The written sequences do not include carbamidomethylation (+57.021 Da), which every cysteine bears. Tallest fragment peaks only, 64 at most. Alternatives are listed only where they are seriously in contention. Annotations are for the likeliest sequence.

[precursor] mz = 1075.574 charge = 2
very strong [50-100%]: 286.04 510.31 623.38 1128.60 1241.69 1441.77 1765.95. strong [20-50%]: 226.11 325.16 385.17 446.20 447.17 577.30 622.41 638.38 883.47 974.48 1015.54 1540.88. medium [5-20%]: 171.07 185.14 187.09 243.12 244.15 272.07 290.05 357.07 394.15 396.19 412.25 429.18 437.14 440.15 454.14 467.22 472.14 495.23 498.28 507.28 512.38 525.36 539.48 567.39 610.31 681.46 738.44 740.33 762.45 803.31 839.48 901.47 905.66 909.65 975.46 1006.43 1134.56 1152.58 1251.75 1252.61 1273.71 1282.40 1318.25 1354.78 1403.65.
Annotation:
1765.95 → y15
1441.77 → y12
510.31 → y4
1128.60 → y9
623.38 → y5
286.04 → b3
1241.69 → y10
1015.54 → y8
1540.88 → y13
883.47 → y7-H2O or y15^2+
385.17 → b4
901.47 → y7
738.44 → y6
1354.78 → y11
610.31 → b6
396.19 → y3-NH3
681.46 → a7
185.14 → y1
909.65 → b9
171.07 → b2
Leading candidate: GLDVPQVSLIINYDLPNNR(+10.01) - very high
Molecular formula: C89[13C]6H154N22[15N]4O30
Calculated monoisotopic mass: 2149.1407 Da
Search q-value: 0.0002
Species: Homo sapiens
Observed mass: 2149.133 Da
Order not shown by the fragments: G1-L2, P5-Q6, P16-N18

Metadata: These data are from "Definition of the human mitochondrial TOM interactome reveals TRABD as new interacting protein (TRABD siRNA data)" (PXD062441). The origin of the sample is Homo sapiens. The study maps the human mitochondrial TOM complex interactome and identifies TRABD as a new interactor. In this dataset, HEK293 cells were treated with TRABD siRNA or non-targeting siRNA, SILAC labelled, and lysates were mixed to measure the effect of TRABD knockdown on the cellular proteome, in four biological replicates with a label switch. Recorded for this sample: strain: HEK293 Flp-In T-REx; material: whole cell lysate; medium: SILAC DMEM high glucose with 10% dialyzed FBS; time: 72 h after siRNA transfection; silac mix: TRABD siRNA versus non-targeting siRNA. The protein sample was treated with trypsin for digestion. Mass spectrometer: Orbitrap Ascend. Fragmentation method: HCD. Fragment m/z values are accurate only to about 0.5.